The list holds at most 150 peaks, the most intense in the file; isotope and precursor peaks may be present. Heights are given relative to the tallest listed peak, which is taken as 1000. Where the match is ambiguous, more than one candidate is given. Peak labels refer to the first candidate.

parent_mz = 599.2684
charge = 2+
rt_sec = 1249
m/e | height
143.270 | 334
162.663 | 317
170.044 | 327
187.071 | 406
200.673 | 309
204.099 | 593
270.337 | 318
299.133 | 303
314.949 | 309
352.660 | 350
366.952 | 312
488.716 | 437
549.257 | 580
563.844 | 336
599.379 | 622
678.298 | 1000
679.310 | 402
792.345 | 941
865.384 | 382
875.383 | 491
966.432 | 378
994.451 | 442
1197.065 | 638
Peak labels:
| m/z | ion |
|---|---|
| 204.099 | y(2) +NA |
| 549.257 | b(4) |
| 678.298 | b(5) +E |
| 792.345 | b(6) +N |
| 994.451 | b(8) +TT |
| 187.071 | y(2)-NH3 |
| 875.383 | b(7)-H2O |
| 488.716 | b(8)-H2O++ |
What it could be:
#1 RNFMENTTNA 90%
Mass error: -1.8 ppm | Explained intensity: 46% | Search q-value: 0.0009 | Measured neutral mass: 1196.522 Da

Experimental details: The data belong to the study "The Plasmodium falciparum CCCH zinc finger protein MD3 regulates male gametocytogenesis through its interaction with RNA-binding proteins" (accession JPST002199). Conditions of this sample: organism: Plasmodium falciparum. Proteolysis was carried out with trypsin. Fragmentation by HCD.